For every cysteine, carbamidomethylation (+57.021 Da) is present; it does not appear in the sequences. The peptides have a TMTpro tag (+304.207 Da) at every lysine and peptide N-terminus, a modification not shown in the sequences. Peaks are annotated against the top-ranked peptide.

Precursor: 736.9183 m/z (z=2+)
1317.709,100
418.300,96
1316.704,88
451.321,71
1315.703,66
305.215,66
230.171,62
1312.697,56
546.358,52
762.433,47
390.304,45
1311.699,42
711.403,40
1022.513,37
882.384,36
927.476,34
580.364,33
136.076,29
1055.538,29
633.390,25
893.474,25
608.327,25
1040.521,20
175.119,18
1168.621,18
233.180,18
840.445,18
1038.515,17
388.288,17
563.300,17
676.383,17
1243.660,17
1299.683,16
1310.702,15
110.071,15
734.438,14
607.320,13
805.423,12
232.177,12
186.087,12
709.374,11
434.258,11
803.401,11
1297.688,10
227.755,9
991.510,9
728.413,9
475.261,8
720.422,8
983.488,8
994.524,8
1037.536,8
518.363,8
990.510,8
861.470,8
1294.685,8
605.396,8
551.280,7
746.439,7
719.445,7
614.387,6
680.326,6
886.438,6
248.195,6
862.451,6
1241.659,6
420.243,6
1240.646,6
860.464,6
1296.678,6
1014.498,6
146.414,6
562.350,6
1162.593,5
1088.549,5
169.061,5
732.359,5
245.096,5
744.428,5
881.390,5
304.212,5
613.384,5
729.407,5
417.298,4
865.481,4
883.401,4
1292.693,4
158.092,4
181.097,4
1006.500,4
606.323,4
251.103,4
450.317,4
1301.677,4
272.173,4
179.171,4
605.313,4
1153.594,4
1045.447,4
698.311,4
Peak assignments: 451.321 = y1, 580.364 = y2, 711.403 = y3, 840.445 = y4, 927.476 = y5, 1055.538 = y6, 418.300 = b1, 546.358 = b2, 633.390 = b3, 762.433 = b4, 893.474 = b5, 1022.513 = b6, 562.350 = y2-H2O, 1037.536 = y6-H2O, 1038.515 = y6-NH3, 744.428 = b4-H2O, 390.304 = a1, 518.363 = a2, 605.396 = a3, 734.438 = a4, 865.481 = a5, 994.524 = a6, 305.215 = whole tag
Ranked matches:
1. LQSEMEK [99%]
Calculated mass: 1471.8202 Da; Intensity explained: 40%; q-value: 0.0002

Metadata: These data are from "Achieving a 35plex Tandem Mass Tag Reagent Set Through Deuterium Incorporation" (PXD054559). Source species: Homo sapiens. Experimental condition: material: cells. Peptides were produced with trypsin as the protease. Fragmentation was done with HCD.